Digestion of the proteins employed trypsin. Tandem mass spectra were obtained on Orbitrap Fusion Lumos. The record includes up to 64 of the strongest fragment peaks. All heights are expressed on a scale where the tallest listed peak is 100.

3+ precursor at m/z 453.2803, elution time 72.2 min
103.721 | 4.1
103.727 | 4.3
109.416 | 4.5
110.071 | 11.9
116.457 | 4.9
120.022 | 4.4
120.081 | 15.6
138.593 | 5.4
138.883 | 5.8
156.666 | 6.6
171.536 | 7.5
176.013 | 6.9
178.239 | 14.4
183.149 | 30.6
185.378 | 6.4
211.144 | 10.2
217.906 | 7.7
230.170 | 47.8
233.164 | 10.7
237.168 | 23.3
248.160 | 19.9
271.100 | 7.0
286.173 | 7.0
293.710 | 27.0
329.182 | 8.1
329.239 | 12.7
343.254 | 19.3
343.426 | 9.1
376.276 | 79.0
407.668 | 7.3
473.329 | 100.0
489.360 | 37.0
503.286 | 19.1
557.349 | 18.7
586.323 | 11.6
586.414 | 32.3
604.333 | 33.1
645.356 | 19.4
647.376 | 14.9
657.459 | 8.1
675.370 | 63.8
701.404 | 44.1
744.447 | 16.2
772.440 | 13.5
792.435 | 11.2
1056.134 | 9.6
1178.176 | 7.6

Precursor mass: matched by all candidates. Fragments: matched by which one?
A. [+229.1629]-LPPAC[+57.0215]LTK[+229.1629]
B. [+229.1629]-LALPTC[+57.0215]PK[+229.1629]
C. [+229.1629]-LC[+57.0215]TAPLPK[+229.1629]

Answer: C

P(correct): 99%
What each peak is: 473.329 -> y_2; 376.276 -> y_1; 675.370 -> b_4; 230.170 -> intact tag; 604.333 -> b_3; 586.414 -> y_3; 183.149 -> int PL-CO; 293.710 -> y_3 2+; 237.168 -> y_2 2+; 343.254 -> b_1; 503.286 -> b_2; 647.376 -> a_4; 586.323 -> b_3-H2O; 211.144 -> int PL